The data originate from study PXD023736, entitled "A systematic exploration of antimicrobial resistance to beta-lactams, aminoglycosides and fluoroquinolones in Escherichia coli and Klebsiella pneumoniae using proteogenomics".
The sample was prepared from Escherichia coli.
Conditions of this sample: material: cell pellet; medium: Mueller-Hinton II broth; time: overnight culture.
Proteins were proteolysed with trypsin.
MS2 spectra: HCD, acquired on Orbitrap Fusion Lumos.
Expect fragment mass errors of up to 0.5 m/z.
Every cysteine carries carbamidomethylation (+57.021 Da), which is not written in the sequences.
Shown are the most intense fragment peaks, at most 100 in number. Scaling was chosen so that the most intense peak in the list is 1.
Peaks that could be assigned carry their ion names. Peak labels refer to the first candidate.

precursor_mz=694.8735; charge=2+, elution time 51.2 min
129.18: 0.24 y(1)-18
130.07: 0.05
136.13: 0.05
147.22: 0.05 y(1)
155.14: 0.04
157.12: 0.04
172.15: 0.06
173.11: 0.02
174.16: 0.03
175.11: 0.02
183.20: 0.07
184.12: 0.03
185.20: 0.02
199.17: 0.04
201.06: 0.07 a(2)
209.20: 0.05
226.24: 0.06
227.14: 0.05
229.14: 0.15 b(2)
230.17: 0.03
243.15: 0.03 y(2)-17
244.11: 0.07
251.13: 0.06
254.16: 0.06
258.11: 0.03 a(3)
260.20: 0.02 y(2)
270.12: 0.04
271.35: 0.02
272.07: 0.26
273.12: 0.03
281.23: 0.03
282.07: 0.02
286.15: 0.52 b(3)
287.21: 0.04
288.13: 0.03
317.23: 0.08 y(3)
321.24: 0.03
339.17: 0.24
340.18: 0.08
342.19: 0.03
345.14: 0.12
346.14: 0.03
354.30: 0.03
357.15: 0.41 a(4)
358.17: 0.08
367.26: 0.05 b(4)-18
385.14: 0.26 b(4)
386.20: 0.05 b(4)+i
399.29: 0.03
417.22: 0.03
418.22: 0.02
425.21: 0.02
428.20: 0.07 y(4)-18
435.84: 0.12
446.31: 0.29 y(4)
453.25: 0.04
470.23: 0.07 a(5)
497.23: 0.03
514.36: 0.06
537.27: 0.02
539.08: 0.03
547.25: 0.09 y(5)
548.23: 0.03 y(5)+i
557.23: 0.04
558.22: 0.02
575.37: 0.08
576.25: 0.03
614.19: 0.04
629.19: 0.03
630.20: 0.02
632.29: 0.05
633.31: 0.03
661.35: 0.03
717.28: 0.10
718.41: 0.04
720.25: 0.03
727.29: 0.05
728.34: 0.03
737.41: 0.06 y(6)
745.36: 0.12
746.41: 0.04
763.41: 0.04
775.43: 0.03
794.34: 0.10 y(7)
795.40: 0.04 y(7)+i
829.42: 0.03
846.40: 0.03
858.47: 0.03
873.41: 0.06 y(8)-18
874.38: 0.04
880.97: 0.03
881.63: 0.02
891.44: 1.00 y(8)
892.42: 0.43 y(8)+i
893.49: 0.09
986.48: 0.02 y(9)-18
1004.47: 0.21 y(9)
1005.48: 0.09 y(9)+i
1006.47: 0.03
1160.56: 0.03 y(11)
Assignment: LDGVIPGW(kyn)TEGLK
P(correct): 90%
PTMs: oxidation to kynurenine on W8 | Molecular formula: C63H101N15O20 | Theoretical neutral mass: 1387.7347 Da | Share of listed intensity explained: 56% | Cleavages seen: 11 of 12 | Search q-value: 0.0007 | Observed mass: 1387.732 Da | Stretches of unproven order: L1-D2